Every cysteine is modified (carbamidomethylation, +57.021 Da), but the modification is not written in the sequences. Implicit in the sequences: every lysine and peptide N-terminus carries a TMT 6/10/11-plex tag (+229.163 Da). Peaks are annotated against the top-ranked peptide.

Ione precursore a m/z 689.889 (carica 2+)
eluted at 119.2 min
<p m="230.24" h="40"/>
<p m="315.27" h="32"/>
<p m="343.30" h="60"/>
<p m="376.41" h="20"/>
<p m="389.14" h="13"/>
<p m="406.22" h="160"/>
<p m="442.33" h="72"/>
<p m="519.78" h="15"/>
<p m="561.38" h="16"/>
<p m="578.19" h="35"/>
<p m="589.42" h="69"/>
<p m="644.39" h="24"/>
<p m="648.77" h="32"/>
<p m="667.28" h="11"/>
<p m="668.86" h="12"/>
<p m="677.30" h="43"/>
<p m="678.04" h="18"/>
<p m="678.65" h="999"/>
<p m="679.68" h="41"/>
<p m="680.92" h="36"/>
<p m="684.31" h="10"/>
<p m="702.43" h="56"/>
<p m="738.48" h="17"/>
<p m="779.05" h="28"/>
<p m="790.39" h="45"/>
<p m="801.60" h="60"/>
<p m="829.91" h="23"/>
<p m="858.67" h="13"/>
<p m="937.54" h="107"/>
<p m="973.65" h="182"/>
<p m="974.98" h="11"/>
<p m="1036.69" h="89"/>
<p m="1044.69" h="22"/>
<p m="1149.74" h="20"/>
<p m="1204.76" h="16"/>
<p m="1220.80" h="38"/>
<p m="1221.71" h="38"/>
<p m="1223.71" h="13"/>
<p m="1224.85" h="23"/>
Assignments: y3 at 406.22, y5 at 578.19, y6 at 677.30, y7 at 790.39, y8 at 937.54, y9 at 1036.69, b1 at 343.30, b2 at 442.33, b3 at 589.42, b4 at 702.43, b5 at 801.60, b6 at 858.67, b7 at 973.65, b8 at 1044.69, b9 at 1204.76, y3-NH3 at 389.14, a1 at 315.27
Best hit: LVFIVGDACR, confident
Modified residues: only the fixed ones
Elemental formula: C59[13C]4H104N15[15N]O16S
Intensity explained: 42%
Bond coverage: 9 of 9
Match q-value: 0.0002
From protein: GPI ethanolamine phosphate transferase 1 (PAPYR_3741, A0ABQ8UNJ2)
Position in protein: 47-56
Species: Paratrimastix pyriformis
Observed mass: 1377.763 Da
Order not shown by the fragments: none

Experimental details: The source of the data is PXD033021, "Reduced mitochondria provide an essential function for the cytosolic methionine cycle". In terms of species, the sample is from Paratrimastix pyriformis. Sample conditions: material: cells; tmt channels: differential centrifugation subcellular fractions (LOPIT). The proteins had been digested by trypsin. Spectra from Orbitrap Fusion, fragmentation method CID. MS2 resolution: low (0.5 m/z tolerance).